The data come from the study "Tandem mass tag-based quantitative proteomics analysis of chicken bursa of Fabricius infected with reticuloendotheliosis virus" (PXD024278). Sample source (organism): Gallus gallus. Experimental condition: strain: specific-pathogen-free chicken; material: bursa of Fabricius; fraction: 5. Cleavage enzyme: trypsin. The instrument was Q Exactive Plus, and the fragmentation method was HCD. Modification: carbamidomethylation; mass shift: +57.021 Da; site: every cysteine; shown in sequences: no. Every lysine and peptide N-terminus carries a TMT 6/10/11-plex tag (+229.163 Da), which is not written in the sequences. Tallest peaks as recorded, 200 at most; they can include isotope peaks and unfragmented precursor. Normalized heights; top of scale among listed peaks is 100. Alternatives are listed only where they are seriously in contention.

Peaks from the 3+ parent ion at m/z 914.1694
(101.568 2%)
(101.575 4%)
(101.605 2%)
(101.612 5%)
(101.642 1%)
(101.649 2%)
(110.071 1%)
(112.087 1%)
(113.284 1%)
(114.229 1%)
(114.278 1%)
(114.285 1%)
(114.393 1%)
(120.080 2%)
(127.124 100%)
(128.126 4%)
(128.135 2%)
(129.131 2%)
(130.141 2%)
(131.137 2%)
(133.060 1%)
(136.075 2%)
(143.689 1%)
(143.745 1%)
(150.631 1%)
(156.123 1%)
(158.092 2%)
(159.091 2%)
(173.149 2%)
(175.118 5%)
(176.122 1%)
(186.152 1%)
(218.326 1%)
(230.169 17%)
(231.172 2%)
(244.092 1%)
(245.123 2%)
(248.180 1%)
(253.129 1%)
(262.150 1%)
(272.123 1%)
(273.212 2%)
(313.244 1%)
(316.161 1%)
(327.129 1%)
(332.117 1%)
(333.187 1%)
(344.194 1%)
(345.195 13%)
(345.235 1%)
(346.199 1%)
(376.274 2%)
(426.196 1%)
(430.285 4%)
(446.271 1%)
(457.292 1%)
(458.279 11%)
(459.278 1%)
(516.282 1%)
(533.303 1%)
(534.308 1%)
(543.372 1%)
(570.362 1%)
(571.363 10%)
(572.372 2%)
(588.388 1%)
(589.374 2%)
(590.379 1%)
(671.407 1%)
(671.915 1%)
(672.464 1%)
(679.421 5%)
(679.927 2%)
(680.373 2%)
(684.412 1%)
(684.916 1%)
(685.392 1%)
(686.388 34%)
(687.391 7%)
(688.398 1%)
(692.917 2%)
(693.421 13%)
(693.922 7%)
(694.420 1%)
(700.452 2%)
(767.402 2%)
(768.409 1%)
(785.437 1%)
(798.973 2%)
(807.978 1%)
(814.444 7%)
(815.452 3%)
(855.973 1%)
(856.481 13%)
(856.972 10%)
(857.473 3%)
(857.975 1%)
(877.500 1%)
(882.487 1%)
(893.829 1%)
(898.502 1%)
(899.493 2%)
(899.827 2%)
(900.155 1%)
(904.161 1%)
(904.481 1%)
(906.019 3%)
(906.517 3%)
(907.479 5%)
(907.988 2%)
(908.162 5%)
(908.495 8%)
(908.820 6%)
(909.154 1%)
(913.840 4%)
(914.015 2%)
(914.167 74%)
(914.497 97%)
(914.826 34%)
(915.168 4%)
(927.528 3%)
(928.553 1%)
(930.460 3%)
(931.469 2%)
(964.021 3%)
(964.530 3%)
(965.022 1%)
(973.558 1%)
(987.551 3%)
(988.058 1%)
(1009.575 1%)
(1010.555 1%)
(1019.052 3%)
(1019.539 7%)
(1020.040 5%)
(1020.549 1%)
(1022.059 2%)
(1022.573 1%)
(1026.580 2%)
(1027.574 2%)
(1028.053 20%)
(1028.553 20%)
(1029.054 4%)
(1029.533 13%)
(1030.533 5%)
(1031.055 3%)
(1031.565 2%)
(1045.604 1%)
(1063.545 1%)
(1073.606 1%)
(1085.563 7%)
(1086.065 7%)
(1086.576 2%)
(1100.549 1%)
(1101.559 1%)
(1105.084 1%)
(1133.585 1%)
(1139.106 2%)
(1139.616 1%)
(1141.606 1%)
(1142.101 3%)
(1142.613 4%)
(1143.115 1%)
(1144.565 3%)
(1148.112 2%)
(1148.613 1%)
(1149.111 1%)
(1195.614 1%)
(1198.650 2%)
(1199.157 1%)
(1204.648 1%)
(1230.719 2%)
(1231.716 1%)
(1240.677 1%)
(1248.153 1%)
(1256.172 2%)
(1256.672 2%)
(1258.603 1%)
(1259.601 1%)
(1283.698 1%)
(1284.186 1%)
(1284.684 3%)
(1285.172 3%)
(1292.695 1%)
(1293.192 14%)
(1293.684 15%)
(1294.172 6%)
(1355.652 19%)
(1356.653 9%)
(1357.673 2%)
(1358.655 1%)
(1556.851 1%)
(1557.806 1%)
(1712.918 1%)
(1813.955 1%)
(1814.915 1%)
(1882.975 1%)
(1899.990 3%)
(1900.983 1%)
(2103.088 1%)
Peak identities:
ion	m/z
y1	175.12
y2	262.15
y3	333.19
y4	446.27
y5	533.30
y6	680.37
y7	767.40
y8	930.46
y9	1029.53
y10	1144.57
y11	1258.60
y12	1355.65
y13	1712.92
y14	1813.96
y14^2	907.48
y15^2	964.02
y16^2	1028.05
y17^2	1085.56
y18^2	1142.10
y19^2	1198.65
b1	345.20
b2	458.28
b3	571.36
b4	686.39
b5	814.44
b6	927.53
b8^2	693.42
b10^2	798.97
b11^2	856.48
b12^2	906.02
b13^2	987.55
b14^2	1031.06
b16^2	1148.11
b17^2	1204.65
b19^2	1283.70
y1-NH3	158.09
y2-NH3	245.12
y3-NH3	316.16
y5-NH3	516.28
y16-H2O^2	1019.05
y16-NH3^2	1019.54
y18-NH3^2	1133.59
b8-H2O^2	684.41
b14-H2O^2	1022.06
b16-H2O^2	1139.11
a2	430.29
a3	543.37
precursor-H2O^3	908.16
precursor^3	914.17
int(DQ)	244.09
int(PND)	327.13
int(PNDV)	426.20
int(QITK)	700.45
Imm-R-NH3	112.09
Imm-F	120.08
Imm-Y	136.08
cleaved tag	230.17
reporter	127.12
reporter	128.13
reporter	128.14
reporter	129.13
reporter	130.14
reporter	131.14
y1 isotope	176.12
cleaved tag isotope	231.17
b1 isotope	346.20
b2 isotope	459.28
y5 isotope	534.31
b8-H2O^2 isotope	684.92
b4 isotope	687.39
b4 2nd isotope	688.40
b8^2 isotope	693.92
b8^2 2nd isotope	694.42
y7 isotope	768.41
b5 isotope	815.45
b12^2 isotope	906.52
y14^2 isotope	907.99
precursor-H2O^3 isotope	908.50
precursor^3 isotope	914.50
precursor^3 2nd isotope	914.83
precursor^3 3rd isotope	915.17
y8 isotope	931.47
y15^2 isotope	964.53
b13^2 isotope	988.06
y16-NH3^2 isotope	1020.04
y16-NH3^2 2nd isotope	1020.55
y16^2 isotope	1028.55
y16^2 2nd isotope	1029.05
y9 isotope	1030.53
b14^2 isotope	1031.57
y17^2 isotope	1086.07
y17^2 2nd isotope	1086.58
b16-H2O^2 isotope	1139.62
y18^2 isotope	1142.61
y18^2 2nd isotope	1143.12
b16^2 isotope	1148.61
b16^2 2nd isotope	1149.11
y19^2 isotope	1199.16
y11 isotope	1259.60
y12 isotope	1356.65
Best match: DILDQITKPNDVYSFSLASR
Reliability: firm, 99%
Also possible: nothing close
PTMs: only the fixed ones; Molecular formula: C117[13C]8H200N28[15N]2O38; Error: +0.5 ppm; Bonds covered: 19 of 19; Protein match: OVA (OVA, A0A2H4Y7V4); Species: Gallus gallus; Neutral mass: 2739.486 Da; Order taken from the database: none